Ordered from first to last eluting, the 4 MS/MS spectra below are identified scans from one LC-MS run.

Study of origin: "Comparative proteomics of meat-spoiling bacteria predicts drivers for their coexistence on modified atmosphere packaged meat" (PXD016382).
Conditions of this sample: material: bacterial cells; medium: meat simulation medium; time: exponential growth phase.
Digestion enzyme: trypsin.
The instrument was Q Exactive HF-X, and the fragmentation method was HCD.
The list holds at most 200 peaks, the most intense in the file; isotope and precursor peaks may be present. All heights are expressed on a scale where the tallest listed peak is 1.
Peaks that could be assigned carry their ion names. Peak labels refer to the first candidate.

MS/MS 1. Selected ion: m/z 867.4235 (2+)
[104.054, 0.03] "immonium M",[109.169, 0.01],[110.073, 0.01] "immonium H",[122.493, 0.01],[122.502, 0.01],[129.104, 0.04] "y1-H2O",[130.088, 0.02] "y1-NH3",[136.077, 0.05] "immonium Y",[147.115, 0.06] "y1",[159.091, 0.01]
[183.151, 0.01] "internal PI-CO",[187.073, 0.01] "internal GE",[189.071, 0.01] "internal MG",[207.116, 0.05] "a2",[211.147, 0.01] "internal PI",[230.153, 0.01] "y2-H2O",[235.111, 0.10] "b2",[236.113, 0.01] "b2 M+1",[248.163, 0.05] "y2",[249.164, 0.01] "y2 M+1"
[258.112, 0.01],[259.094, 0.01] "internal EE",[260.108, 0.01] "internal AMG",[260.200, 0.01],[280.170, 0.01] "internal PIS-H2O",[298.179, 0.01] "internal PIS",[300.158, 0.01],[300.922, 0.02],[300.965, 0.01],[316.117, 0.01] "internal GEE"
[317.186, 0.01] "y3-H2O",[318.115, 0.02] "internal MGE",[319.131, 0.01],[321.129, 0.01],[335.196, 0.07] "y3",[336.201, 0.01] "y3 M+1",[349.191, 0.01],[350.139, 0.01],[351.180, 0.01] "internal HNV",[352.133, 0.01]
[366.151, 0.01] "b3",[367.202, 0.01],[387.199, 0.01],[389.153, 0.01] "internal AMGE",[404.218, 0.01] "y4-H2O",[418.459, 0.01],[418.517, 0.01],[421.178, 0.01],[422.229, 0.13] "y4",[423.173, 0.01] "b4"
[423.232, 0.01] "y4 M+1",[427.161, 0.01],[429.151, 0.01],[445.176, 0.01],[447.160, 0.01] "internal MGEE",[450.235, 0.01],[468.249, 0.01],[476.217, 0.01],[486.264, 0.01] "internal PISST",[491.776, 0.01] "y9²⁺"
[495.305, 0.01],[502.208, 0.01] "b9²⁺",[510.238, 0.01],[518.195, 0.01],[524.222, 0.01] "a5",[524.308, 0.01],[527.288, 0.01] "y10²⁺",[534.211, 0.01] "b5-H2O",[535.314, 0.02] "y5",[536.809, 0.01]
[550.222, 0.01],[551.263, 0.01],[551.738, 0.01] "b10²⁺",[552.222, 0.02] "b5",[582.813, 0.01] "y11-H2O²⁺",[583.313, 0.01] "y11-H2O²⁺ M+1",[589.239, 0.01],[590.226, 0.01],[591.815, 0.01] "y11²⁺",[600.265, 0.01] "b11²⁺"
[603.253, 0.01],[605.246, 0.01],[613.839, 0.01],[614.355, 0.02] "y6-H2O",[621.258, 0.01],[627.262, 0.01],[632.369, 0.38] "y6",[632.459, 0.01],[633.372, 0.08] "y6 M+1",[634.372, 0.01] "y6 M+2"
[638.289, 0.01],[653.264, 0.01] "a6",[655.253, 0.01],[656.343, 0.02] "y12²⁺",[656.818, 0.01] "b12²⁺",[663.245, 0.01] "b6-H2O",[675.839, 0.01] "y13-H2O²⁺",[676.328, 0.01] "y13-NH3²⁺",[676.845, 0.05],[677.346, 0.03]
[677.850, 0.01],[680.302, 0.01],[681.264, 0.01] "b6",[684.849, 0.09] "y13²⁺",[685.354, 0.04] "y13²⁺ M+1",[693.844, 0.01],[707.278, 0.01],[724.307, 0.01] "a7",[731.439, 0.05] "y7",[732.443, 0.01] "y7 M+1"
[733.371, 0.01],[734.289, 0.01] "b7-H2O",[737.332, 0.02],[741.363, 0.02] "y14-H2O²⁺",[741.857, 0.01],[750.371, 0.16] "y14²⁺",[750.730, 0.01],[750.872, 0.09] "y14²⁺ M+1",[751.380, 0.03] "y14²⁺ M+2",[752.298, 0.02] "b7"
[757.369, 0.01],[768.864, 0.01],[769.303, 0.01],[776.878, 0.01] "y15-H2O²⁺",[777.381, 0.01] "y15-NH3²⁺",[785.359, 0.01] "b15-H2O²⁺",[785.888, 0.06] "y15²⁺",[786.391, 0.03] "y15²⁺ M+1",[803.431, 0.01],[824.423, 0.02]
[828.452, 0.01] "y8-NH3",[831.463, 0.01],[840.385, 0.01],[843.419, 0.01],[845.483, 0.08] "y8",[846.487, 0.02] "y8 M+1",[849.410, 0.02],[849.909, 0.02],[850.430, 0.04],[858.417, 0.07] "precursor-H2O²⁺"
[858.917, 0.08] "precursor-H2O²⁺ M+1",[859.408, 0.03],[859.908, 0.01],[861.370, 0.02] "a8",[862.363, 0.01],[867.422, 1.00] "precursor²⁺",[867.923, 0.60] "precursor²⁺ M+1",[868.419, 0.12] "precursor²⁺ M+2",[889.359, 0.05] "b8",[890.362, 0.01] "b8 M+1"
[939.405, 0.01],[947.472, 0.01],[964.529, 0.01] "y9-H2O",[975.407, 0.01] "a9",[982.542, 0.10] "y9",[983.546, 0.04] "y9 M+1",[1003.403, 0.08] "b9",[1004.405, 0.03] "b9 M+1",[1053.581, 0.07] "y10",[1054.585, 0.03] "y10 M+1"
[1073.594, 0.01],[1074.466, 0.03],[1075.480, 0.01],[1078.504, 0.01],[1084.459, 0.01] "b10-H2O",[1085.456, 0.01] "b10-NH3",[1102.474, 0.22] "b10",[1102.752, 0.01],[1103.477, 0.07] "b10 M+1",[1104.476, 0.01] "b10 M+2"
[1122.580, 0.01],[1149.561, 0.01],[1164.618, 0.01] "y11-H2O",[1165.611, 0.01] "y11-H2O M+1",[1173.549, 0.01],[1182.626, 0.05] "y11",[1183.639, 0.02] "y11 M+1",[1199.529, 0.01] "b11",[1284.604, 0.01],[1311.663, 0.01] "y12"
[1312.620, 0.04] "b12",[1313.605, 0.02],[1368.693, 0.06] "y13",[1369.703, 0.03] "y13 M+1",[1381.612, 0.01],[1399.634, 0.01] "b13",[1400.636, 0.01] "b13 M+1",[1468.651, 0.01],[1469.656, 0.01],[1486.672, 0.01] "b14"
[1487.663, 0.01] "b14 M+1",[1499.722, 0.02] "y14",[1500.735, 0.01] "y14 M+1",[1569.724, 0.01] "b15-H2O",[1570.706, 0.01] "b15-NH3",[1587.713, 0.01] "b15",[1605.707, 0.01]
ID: YAMGEEAHNVPISSTK 99%
Monoisotopic mass: 1732.8090 Da; Precursor mass error: +13.5 ppm; Share of listed intensity explained: 87%; Species: Carnobacterium divergens

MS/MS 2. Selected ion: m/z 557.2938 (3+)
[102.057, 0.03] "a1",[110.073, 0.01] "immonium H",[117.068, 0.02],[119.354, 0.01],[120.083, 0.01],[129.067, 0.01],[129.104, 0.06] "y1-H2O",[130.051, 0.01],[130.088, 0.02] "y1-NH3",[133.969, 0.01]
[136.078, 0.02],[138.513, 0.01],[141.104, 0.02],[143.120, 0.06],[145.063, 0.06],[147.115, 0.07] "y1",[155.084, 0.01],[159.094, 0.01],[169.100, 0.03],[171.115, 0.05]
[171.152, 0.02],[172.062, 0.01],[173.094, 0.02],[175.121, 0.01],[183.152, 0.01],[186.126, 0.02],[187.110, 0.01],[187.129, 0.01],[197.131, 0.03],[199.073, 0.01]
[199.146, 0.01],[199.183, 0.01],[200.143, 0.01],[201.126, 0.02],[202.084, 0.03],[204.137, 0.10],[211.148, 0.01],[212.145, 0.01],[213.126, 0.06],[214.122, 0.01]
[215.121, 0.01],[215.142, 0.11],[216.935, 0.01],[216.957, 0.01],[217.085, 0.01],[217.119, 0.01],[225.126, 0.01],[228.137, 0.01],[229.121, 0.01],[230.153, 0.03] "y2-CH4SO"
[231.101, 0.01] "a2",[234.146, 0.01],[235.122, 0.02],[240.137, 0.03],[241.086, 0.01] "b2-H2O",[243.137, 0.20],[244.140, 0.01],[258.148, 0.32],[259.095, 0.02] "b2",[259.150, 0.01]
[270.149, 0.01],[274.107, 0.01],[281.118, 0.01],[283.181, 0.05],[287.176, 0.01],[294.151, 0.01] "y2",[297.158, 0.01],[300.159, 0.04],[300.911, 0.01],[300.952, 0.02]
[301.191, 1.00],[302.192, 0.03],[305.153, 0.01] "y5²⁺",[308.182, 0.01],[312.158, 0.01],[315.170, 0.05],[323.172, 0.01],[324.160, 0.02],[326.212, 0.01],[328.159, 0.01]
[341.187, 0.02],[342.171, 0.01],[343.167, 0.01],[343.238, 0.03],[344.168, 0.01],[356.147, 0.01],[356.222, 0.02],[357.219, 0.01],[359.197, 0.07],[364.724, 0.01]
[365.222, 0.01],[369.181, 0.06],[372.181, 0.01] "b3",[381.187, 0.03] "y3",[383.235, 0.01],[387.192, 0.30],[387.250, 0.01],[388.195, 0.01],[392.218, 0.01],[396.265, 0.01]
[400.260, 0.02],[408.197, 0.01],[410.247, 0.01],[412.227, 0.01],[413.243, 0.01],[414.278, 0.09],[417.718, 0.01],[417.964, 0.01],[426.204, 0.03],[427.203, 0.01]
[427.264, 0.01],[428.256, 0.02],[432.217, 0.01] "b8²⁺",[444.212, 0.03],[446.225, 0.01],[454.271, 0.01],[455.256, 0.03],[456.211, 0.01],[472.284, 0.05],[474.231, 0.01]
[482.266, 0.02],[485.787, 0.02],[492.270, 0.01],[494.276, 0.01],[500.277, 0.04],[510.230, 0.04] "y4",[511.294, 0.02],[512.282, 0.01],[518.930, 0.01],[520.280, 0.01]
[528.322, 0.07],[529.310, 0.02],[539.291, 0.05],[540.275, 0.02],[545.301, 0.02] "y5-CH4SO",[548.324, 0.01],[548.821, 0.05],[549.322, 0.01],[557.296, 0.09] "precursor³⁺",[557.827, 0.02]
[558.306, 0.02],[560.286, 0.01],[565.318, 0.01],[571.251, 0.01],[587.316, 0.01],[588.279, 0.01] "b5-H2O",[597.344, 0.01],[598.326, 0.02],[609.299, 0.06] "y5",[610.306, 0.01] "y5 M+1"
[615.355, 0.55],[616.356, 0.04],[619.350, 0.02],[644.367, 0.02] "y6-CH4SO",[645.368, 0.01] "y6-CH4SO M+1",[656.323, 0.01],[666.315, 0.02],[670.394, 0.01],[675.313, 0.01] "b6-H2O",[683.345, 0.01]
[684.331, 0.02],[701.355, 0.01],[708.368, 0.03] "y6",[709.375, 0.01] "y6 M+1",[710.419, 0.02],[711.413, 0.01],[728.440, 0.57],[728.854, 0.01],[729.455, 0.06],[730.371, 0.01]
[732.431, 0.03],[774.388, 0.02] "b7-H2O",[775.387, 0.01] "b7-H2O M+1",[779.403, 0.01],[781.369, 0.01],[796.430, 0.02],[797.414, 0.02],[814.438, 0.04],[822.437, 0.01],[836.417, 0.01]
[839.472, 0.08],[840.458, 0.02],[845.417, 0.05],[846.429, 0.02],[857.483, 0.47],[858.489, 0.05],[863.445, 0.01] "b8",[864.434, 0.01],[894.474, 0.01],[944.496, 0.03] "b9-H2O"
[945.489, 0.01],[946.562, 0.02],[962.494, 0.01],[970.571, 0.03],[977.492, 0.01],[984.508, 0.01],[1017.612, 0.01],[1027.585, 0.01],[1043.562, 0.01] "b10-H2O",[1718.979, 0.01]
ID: EEIPHSVAVVVESM[+15.9949]K 90%
Monoisotopic mass: 1668.8393 Da; Precursor mass error: +12.1 ppm; Share of listed intensity explained: 10%; Species: Carnobacterium divergens
Likely interfering peptide: SGLEISNLPGK [z=2] - 145.063 (b2) | 204.137 (y2) | 258.148 (b3) | 301.191 (y3) | 387.192 (b4) | 414.278 (y4) | 500.277 (b5) | 528.322 (y5) | 615.355 (y6) | 701.355 (b7) | 728.440 (y7) | 814.438 (b8) | 857.483 (y8) | 970.571 (y9) | 1027.585 (y10)

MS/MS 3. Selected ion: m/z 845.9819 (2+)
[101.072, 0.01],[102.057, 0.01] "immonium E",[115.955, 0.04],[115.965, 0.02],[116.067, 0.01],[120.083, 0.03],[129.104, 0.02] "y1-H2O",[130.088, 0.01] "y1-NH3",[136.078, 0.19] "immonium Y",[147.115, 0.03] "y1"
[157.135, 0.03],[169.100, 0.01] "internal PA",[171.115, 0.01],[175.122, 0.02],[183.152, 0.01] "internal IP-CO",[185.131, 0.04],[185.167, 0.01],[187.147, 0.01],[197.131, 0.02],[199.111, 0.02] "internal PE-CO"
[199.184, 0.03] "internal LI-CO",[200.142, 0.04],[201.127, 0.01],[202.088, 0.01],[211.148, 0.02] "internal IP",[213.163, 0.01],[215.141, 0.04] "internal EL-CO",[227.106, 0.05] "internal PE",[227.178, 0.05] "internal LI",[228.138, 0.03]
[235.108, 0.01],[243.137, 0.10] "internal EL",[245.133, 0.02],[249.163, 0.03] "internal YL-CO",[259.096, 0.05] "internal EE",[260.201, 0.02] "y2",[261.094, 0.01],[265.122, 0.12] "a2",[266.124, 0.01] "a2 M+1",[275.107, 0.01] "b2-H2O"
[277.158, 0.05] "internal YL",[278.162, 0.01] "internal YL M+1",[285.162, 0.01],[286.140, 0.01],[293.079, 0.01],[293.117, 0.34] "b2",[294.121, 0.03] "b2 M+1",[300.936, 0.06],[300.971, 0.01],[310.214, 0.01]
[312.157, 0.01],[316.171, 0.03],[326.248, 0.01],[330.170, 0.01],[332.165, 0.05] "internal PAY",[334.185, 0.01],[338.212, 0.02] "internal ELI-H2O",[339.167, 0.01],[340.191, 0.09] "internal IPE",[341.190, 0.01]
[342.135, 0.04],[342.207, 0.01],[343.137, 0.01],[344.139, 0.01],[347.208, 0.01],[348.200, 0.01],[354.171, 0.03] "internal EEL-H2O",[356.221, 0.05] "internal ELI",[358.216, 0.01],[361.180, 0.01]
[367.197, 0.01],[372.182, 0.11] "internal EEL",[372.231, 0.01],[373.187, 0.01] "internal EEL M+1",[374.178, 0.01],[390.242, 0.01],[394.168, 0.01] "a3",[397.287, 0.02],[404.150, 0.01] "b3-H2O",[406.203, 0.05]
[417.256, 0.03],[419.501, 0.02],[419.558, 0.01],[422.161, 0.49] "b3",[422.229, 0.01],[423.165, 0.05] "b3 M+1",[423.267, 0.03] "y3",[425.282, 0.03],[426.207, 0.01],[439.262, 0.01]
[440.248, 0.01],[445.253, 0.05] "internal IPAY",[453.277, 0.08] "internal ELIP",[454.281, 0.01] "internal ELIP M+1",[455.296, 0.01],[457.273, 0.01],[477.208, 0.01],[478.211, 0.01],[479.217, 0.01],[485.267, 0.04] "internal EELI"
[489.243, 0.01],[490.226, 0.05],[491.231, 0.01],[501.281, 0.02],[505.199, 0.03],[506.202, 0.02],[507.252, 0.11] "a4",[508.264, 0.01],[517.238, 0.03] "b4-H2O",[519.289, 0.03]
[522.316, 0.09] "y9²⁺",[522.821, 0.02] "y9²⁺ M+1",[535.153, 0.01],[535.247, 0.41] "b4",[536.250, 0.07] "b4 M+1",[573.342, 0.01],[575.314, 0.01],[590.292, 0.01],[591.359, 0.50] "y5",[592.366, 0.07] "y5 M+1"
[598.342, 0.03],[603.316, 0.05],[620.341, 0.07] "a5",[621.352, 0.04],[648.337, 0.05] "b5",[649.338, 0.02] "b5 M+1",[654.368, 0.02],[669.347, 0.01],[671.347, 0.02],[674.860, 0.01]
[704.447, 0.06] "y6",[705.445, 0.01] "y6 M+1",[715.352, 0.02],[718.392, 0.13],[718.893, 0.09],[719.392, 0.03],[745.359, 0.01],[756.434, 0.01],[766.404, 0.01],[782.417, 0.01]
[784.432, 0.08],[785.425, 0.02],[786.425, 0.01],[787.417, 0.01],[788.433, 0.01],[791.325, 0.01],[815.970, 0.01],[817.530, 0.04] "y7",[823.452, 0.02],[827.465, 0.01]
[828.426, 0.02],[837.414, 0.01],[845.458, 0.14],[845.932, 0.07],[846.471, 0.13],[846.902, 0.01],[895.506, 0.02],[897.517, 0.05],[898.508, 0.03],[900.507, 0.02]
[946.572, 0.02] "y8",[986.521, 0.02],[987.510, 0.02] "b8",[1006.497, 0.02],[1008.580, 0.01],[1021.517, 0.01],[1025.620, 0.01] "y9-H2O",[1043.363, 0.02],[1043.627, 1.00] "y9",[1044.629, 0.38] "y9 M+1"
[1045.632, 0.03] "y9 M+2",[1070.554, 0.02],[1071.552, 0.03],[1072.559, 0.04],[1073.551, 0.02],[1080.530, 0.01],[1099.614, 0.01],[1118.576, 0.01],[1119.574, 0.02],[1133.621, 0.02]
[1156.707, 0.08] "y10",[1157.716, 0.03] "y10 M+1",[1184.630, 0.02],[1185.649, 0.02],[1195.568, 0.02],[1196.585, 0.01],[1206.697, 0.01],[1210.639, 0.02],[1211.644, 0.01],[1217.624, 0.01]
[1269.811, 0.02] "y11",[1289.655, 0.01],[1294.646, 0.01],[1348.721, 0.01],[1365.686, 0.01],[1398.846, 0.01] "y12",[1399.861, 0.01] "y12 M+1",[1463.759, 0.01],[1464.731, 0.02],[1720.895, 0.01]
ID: YEELIPEIIPAYLK 99%
Monoisotopic mass: 1689.9229 Da; Precursor mass error: +15.6 ppm; Share of listed intensity explained: 66%; Species: Carnobacterium divergens

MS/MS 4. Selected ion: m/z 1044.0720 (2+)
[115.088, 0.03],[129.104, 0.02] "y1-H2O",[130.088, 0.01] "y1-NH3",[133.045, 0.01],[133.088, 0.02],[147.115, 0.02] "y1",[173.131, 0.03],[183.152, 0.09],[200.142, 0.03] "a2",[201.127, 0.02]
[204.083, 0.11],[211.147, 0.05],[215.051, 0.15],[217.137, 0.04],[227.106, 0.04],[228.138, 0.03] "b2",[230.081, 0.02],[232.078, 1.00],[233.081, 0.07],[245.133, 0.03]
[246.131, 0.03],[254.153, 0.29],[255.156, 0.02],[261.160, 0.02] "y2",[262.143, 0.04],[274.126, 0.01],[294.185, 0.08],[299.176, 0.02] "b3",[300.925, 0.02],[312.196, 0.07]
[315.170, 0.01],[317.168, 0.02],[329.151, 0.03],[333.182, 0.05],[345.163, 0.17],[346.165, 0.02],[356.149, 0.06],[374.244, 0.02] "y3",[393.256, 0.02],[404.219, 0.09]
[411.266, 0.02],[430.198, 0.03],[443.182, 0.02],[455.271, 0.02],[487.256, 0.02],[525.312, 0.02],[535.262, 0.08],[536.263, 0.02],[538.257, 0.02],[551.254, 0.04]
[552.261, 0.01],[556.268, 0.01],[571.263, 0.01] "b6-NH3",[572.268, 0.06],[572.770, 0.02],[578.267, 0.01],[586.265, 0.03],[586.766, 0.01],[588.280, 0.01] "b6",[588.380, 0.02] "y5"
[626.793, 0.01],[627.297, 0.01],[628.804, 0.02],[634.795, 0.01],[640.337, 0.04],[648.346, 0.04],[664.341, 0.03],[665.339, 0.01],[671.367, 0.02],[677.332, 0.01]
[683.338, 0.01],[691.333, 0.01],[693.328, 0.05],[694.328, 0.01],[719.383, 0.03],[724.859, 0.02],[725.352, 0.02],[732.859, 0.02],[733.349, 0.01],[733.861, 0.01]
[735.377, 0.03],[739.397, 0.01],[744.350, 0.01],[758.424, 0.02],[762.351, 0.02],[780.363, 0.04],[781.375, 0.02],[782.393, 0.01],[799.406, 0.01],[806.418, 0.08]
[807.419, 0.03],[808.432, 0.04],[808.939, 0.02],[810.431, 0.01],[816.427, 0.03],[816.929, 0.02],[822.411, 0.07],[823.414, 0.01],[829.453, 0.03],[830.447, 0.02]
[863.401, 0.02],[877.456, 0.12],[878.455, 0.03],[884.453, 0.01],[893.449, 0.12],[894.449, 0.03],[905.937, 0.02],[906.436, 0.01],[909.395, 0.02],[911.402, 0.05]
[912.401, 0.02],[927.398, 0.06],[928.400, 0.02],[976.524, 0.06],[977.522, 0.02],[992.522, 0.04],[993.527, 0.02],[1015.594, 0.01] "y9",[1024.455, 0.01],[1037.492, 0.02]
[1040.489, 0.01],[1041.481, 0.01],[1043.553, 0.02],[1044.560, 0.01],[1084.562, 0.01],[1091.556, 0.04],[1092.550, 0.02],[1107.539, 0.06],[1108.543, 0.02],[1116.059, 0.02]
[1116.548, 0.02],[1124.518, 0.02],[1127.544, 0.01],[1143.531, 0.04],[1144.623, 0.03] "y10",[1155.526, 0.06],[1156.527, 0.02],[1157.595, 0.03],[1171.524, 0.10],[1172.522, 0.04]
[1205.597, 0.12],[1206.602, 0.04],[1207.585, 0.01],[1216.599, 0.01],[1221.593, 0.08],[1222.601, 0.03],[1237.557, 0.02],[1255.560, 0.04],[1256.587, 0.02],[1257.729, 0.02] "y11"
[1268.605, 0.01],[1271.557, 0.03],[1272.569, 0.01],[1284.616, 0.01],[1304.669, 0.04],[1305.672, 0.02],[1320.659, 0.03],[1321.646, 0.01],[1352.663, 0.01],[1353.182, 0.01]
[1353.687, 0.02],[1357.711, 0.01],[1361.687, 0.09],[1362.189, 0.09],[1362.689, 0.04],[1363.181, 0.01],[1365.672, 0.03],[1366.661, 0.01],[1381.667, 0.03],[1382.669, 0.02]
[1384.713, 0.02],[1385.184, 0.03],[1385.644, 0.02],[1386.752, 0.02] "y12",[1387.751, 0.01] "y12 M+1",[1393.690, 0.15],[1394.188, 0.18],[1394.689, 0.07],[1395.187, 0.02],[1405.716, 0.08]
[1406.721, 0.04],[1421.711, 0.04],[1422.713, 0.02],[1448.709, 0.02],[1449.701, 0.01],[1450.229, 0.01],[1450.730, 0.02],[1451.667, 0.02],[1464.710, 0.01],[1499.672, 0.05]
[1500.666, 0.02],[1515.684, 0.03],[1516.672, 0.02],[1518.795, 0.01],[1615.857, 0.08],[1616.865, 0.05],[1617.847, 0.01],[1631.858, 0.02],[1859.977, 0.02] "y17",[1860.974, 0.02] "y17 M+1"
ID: NIATGMLEIEANEITILNK 90%
Monoisotopic mass: 2086.0980 Da; Precursor mass error: +15.1 ppm; Share of listed intensity explained: 4%; Species: Carnobacterium divergens
Likely interfering peptide: AC[+57.0215]IPEESIHSMPFPITVNDVASAIM[+15.9949]AADK [z=3] - 232.078 (b2) | 262.143 (y2) | 333.182 (y3) | 345.163 (b3) | 404.219 (y4) | 551.254 (y5) | 664.341 (y6) | 735.377 (y7) | 822.411 (y8) | 893.449 (y9) | 992.522 (y10) | 1124.518 (b10) | 1221.593 (y12) | 1255.560 (b11) | 1320.659 (y13) | 1421.711 (y14) | 1631.858 (y16)